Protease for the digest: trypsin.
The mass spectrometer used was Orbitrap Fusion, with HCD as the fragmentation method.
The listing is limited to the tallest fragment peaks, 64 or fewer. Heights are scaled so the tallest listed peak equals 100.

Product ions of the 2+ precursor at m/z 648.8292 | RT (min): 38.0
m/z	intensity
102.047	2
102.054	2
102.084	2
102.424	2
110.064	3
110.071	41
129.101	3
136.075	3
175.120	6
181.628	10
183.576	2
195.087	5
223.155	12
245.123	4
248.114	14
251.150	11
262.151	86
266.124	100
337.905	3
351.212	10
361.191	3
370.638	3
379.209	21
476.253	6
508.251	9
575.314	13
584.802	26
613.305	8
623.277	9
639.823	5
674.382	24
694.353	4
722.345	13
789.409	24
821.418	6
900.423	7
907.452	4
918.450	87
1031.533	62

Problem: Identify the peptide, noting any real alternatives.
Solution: AGHIEDVVVDSR
ID confidence: 99%

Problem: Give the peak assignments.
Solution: y1+ at 175.12 | y2+ at 262.15 | y5+ at 575.31 | y6+ at 674.38 | y7+ at 789.41 | y8+ at 918.45 | y9+ at 1031.53 | y10++ at 584.80 | b3+ at 266.12 | b4+ at 379.21 | b5+ at 508.25 | b6+ at 623.28 | b7+ at 722.35 | b8+ at 821.42 | y2-NH3+ at 245.12 | b3-H2O+ at 248.11 | a4+ at 351.21 | a7+ at 694.35 | p-H2O++ at 639.82 | internal GH at 195.09 | internal HI-CO at 223.16 | internal HI at 251.15 | imm(E) at 102.05 | imm(H) at 110.07

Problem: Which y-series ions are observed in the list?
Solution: y1, y2, y5, y6, y7, y8, y9 and y10.

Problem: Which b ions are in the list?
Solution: b3, b4, b5, b6, b7 and b8.

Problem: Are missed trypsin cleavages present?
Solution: It has none.

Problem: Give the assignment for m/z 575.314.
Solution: The annotation at m/z 575.314 is y5+, which stands for the last 5 residues (VVDSR), charge 1+.